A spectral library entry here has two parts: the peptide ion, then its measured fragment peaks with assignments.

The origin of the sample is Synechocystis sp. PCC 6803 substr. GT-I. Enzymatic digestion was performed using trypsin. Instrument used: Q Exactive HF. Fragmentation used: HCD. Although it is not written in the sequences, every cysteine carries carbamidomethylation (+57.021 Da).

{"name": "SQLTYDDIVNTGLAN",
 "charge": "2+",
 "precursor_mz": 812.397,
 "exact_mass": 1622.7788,
 "mz": [120.08,133.06,136.08,175.12,181.06,187.07,198.09,199.11,204.10,214.12,216.10,227.10,242.15,256.15,270.14,272.17,273.12,276.17,284.14,286.14,298.14,329.15,329.18,343.20,386.20,411.22,412.22,430.23,446.27,457.24,475.25,526.25,575.28,582.31,589.29,608.26,616.79,639.34,658.35,683.35,684.36,773.38,793.51,796.50,805.34,823.35,887.42,888.41,925.48,926.48,936.43,986.49,987.48,1035.50,1073.55,1099.57,1129.57,1130.57,1156.58,1214.60,1293.63,1327.69,1398.73,1408.66],
 "intensity": [0.08,0.40,0.11,0.12,0.07,0.24,0.09,0.16,0.52,0.09,0.78,0.51,0.09,0.06,0.07,0.13,0.11,0.08,0.11,0.07,0.77,0.17,0.20,0.08,0.11,0.09,0.10,0.12,0.25,0.08,0.09,0.80,0.07,0.07,0.07,0.10,0.08,0.11,1.00,0.07,0.08,0.07,0.50,0.08,0.07,0.10,0.28,0.08,0.10,0.12,0.10,0.44,0.11,0.09,0.07,0.18,0.08,0.22,0.24,0.37,0.09,0.10,0.12,0.09],
 "annotation": ["","y1","imm(Y)","","","y2-NH3","b2-H2O","","y2","","b2","","int(GLA)","","","","int(NTG)","","","","","","b3","int(QLT)","int(NTGL)","","b4-H2O","b4","","y5-H2O","y5","","b5-H2O","","y6","","","","","","","","","","b7-H2O","b7","","","","","b8","","","b9","","","","","","","","","",""]}
Confidence in the match: almost certain, 99%

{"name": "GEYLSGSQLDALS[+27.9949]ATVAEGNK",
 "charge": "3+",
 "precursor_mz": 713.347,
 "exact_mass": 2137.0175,
 "mz": [147.11,157.13,159.08,173.13,175.12,183.15,187.07,201.12,211.14,216.10,226.12,229.12,249.16,252.10,254.15,261.16,273.12,277.15,300.15,305.11,318.18,342.14,350.13,360.15,369.18,429.21,435.22,447.22,463.22,473.24,501.23,503.26,518.26,535.30,550.25,570.25,588.26,602.33,617.33,641.29,659.30,701.40,718.37,730.42,754.37,772.39,789.41,804.35,822.36,858.43,859.46,886.43,904.44,911.53,935.45,1017.52,1050.47,1069.60,1088.56,1103.50,1121.51,1185.58,1203.59,1316.67],
 "intensity": [0.07,0.05,0.19,0.13,0.06,0.09,0.30,0.16,0.10,0.07,0.08,0.08,0.14,0.05,0.07,0.09,0.07,0.08,0.10,0.06,0.38,0.07,0.78,0.07,0.11,0.09,0.10,0.31,0.15,0.10,0.10,0.16,0.82,0.10,0.10,0.07,0.14,0.15,0.42,0.08,0.11,0.10,0.42,0.06,0.06,0.12,0.28,0.07,0.08,0.07,0.10,0.25,1.00,0.25,0.12,0.33,0.10,0.29,0.18,0.10,0.18,0.06,0.30,0.11],
 "annotation": ["y1","","a2","int(LS-CO)","","","b2","int(LS)","","int(SQ)","","int(LD)","int(YL-CO)","","","y2","int(GSQ)","int(YL)","int(LDA)","","y3","","b3","int(SGSQ)","","y4-H2O","a4","y4","b4","","y5-NH3","","y5","","b5","","","","y6","","","","y7","","","y8-NH3","y8","b8-H2O","b8","","","y9-H2O","y9","","b9","y10","b10","","y11","b11-H2O","b11","y12-H2O","y12","y13"]}
Confidence in the match: highly likely, 90%

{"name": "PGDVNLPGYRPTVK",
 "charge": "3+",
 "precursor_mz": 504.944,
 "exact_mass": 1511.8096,
 "mz": [110.07,127.09,129.10,130.09,136.08,143.12,147.11,155.08,171.11,175.12,182.13,200.14,209.38,210.12,214.12,228.13,235.14,249.16,263.14,270.11,272.12,329.15,341.18,369.18,374.18,374.68,386.17,412.23,429.22,450.75,454.23,459.26,466.19,471.26,476.23,482.22,483.22,499.25,519.25,568.31,594.26,595.26,596.30,610.28,622.32,634.32,636.85,650.29,651.30,672.35,680.37,708.39,743.42,747.40,763.38,764.38,771.42,789.43,795.39,820.47,899.51,900.50,917.52,1030.61],
 "intensity": [0.18,0.08,0.15,0.19,0.24,0.06,0.22,0.13,0.06,0.12,0.16,0.10,0.14,0.06,0.11,0.05,0.11,0.06,0.08,0.30,0.06,0.10,0.12,0.15,0.07,0.09,0.10,0.10,0.05,0.06,0.05,0.42,0.17,0.05,0.15,0.05,0.27,0.06,0.11,0.07,0.05,0.06,0.12,0.07,0.10,0.14,0.05,0.15,0.17,0.06,0.07,0.20,0.08,0.15,0.05,0.08,0.12,0.08,0.06,0.18,0.05,0.06,1.00,0.06],
 "annotation": ["","a2","y1-H2O","y1-NH3","imm(Y)","","y1","b2","","","","int(NL-CO)","","","int(VN)","int(NL)","","","","b3","int(GDV)","int(DVN)","a4","b4","","","int(GDVN)","","","y8-NH3^2","","y8^2","b5-NH3","","","","b5","","","a6","","","b6","","","b12^2","","","","int(PGYRPT)","","y13^2","","","","","","","","y7","y8-H2O","y8-NH3","y8","y9"]}
Confidence in the match: almost certain, 99%